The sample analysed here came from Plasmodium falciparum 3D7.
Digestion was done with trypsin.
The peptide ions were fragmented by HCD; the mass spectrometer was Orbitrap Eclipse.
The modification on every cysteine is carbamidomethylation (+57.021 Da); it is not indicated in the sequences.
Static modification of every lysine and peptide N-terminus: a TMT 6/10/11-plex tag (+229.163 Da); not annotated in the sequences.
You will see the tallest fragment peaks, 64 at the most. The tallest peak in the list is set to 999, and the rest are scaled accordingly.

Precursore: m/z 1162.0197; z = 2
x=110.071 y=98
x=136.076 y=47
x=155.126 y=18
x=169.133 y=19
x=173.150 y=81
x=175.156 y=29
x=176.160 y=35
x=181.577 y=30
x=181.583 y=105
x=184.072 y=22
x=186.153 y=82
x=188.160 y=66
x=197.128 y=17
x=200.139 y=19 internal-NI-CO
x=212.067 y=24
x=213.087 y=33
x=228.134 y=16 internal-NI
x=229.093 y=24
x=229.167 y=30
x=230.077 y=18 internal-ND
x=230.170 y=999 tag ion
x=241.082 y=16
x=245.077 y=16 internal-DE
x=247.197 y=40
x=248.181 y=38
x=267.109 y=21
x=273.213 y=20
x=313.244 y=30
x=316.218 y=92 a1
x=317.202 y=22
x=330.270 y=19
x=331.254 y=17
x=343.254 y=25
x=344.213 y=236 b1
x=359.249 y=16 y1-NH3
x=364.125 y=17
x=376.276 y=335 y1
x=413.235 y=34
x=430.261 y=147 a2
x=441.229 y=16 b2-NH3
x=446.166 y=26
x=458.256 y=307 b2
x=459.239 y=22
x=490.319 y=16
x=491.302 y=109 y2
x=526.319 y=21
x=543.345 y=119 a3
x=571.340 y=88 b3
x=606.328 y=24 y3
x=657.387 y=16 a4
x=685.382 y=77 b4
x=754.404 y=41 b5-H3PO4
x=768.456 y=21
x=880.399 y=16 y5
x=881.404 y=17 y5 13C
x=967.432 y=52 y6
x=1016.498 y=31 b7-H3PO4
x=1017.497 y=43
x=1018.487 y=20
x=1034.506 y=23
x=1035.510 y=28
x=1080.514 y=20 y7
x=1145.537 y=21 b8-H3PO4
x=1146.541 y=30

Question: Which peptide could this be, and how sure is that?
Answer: {"NNINS(ph)FDELSCNDDK": 0.99}

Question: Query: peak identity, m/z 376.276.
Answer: The peak at m/z 376.276 is y1: the last residue (K), charge 1+.

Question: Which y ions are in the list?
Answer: y1, y2, y3, y5, y6 and y7.

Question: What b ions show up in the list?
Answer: b1, b2, b3 and b4.